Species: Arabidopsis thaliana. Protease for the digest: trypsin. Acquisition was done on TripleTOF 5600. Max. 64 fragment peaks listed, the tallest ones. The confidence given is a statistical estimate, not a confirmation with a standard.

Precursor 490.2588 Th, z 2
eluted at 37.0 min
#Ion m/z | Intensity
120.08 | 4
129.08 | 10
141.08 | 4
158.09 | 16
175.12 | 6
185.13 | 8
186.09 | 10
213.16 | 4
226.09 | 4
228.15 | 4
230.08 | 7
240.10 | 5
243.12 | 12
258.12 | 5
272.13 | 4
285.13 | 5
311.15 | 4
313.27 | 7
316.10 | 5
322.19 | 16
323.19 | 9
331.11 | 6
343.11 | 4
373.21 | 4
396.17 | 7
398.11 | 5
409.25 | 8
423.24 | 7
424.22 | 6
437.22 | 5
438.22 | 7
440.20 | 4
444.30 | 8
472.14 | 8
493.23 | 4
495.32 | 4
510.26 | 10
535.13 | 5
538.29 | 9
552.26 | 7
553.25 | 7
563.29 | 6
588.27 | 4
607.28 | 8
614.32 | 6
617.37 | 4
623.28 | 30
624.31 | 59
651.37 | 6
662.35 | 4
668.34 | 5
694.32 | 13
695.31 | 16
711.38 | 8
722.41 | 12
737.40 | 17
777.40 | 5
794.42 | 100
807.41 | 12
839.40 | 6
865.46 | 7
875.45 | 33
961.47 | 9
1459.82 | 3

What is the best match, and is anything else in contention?
NAGLNSTFR, probability 0.99

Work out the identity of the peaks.
y1 +R 175.12
y2 +F 322.19
y3 +T 423.24
y5 +NS 624.31
y6 +L 737.40
y7 +G 794.42
y8 +A 865.46
b2 +NA 186.09
y5-NH3 607.28
y7-NH3 777.40
y8-H2O 2+ 424.22
a2 158.09

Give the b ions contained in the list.
b2.

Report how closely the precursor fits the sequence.
The error is +15.0 ppm relative to the theoretical m/z of 490.2514.

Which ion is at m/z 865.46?
Identity of m/z 865.46: y8 - the last 8 residues (AGLNSTFR), charge 1+.